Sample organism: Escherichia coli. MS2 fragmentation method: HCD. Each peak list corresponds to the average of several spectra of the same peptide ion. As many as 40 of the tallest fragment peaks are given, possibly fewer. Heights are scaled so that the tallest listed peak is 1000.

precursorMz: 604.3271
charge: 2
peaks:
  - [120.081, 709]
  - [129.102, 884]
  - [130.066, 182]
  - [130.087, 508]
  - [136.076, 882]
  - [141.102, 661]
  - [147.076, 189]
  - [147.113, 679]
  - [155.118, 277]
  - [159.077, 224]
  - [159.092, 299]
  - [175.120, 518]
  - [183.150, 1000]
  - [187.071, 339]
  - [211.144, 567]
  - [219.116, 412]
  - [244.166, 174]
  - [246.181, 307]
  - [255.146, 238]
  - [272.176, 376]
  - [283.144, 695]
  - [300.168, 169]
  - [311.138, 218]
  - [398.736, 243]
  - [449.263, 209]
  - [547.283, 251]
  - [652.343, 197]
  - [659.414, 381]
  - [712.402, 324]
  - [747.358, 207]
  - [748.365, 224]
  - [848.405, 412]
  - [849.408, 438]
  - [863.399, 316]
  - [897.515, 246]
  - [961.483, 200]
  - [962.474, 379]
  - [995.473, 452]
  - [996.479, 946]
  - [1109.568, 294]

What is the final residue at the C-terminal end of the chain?
K (lysine).

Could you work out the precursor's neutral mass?
1206.640 Da, obtained as 2 × (m/z − 1.00728).

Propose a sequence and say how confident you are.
{"YFTHSLNVVK": "secure, 99%"}

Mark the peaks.
immonium F = 120.081 | y1-18 = 129.102 | y1-17 = 130.087 | immonium Y = 136.076 | y1 = 147.113 | y2 = 246.181 | a2 = 283.144 | b2 = 311.138 | y7(2+) = 398.736 | y8(2+) = 449.263 | y6 = 659.414 | b7 = 863.399 | y8 = 897.515 | b8 = 962.474

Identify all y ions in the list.
y1, y2, y6, y7 and y8.

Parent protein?
Sensor protein EvgS (evgS, P30855), residues 223 to 232.

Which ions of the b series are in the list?
b2, b7 and b8.

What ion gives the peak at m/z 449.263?
Peak at m/z 449.263, assigned y8(2+): the last 8 residues (THSLNVVK), charge 2+.